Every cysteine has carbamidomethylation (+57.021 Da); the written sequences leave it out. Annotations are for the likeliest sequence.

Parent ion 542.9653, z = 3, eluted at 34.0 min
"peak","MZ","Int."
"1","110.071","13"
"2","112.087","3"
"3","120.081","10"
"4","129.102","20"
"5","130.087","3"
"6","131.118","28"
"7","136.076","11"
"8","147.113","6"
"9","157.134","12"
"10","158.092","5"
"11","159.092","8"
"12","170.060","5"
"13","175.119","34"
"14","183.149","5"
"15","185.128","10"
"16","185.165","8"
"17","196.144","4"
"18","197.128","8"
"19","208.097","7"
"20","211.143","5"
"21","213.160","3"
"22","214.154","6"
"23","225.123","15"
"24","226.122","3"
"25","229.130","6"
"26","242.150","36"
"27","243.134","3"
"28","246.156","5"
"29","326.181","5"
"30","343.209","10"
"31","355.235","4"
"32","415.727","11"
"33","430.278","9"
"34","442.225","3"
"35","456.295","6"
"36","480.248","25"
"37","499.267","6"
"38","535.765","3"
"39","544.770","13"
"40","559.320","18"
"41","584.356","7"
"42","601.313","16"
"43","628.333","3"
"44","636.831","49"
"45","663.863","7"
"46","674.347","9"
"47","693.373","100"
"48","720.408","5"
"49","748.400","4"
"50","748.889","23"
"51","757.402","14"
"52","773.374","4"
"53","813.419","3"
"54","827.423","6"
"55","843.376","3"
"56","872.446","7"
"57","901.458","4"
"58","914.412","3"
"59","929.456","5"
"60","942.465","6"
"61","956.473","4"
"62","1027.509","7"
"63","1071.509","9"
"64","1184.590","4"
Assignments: 112.087 imm. R-NH3, 157.134 int(LA-CO), 158.092 y1-NH3, 175.119 y1, 185.128 int(LA), 214.154 a2, 225.123 b2-NH3, 229.130 y2-NH3, 242.150 b2, 243.134 int(IE), 246.156 y2, 355.235 b3, 415.727 y7++, 430.278 y4, 480.248 y8++, 535.765 y9-H2O++, 544.770 y9++, 559.320 y5, 601.313 y10++, 636.831 y11++, 674.347 y6, 693.373 y12++, 748.400 y13-H2O++, 748.889 y13-NH3++, 757.402 y13++, 813.419 y7-NH3, 942.465 y8-NH3, 1071.509 y9-NH3, 1184.590 y10-NH3
Ranking:
#1 LQLAIEERDEAIAR, very high
Modified residues: none | Molecular formula: C69H119N21O24 | Precursor error: +0.2 ppm | Matched intensity: 65% | Bond coverage: 12 of 13 | Order taken from the database: A11-I12

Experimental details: Sample conditions: run type: standard. Fragmentation mode: HCD. Source: synthetic peptides.